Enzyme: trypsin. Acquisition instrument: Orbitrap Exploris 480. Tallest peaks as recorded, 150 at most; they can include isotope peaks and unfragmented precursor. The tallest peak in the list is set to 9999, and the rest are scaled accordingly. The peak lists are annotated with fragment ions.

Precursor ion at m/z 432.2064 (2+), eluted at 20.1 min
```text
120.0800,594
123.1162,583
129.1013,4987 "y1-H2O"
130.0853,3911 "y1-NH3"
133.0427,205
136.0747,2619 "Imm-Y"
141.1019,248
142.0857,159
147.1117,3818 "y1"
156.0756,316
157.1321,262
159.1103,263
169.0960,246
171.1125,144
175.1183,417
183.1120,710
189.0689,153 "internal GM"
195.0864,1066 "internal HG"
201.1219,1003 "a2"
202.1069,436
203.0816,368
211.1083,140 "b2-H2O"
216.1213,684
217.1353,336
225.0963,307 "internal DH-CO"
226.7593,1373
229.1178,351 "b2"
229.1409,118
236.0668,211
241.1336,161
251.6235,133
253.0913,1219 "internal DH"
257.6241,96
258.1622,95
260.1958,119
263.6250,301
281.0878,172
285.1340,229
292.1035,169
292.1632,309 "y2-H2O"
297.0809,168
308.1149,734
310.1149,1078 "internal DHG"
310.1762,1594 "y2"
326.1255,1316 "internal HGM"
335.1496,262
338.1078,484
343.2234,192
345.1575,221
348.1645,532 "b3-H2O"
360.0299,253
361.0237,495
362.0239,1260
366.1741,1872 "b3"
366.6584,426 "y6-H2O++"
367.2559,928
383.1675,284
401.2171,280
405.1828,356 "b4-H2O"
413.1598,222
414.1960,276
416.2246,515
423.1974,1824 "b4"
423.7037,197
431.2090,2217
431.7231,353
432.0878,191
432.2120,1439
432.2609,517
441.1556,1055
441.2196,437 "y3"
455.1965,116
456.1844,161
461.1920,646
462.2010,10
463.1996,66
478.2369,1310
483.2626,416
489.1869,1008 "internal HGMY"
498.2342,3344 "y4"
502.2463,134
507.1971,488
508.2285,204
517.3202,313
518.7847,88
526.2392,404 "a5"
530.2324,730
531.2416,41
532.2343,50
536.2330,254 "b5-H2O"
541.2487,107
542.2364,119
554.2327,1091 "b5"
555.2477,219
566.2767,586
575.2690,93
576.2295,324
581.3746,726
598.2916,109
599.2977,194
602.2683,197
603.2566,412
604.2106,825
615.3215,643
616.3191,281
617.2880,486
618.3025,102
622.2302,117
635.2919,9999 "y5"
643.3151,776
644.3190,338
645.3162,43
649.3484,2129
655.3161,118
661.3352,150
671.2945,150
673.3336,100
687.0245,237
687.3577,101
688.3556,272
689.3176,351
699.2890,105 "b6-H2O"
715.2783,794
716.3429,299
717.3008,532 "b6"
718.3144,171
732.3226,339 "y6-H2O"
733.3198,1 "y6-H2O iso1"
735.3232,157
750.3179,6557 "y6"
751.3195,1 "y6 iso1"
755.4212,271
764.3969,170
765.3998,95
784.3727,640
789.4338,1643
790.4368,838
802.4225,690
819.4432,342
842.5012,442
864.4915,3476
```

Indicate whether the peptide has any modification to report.
The answer is no.

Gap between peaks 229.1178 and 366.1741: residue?
Gap: 137.0563 | Match: histidine (H) | Residue mass: 137.0589

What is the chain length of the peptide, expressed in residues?
Residues: 7.

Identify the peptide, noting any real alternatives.
LDHGMYK
Confidence in the match: near certain